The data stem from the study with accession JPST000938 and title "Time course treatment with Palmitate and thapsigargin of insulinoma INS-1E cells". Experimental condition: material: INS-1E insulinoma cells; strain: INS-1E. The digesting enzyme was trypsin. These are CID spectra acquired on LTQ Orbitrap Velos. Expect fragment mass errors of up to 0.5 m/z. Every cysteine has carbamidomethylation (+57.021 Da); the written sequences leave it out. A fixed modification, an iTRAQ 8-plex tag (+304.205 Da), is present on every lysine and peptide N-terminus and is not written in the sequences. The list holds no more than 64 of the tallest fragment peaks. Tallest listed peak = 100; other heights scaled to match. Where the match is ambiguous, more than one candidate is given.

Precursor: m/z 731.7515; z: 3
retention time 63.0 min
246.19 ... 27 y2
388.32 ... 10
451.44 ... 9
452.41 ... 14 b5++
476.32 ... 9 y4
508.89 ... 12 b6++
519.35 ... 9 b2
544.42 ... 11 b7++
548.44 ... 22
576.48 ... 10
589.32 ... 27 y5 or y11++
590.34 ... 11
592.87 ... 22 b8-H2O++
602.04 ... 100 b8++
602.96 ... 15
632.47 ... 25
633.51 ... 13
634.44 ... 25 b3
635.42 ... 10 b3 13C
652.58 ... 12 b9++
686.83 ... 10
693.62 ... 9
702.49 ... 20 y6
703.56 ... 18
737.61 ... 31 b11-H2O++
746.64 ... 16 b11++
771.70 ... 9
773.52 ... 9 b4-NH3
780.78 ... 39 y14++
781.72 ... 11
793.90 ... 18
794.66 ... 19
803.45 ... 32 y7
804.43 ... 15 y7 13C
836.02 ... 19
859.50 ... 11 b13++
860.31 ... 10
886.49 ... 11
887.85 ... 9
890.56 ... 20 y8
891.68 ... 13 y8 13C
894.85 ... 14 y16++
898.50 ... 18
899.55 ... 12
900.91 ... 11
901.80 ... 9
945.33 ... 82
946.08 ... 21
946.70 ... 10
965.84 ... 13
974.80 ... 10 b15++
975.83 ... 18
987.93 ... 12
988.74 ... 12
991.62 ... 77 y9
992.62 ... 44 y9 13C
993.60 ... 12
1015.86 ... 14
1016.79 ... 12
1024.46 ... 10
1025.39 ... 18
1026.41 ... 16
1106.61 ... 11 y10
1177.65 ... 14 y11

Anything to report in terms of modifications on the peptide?
No, none to report.

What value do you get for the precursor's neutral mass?
The neutral mass is 2192.233 Da, from (m/z − 1.00728) × 3.

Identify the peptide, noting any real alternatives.
TIDRLIADTSTIITEAR
Est. probability: 0.99

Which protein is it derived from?
MTCL family member 3 (Mtcl3, A0ABK0L8H3, Rattus norvegicus), residues 825 to 841.

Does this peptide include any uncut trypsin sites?
Cleavage did not occur after R4; the total is 1.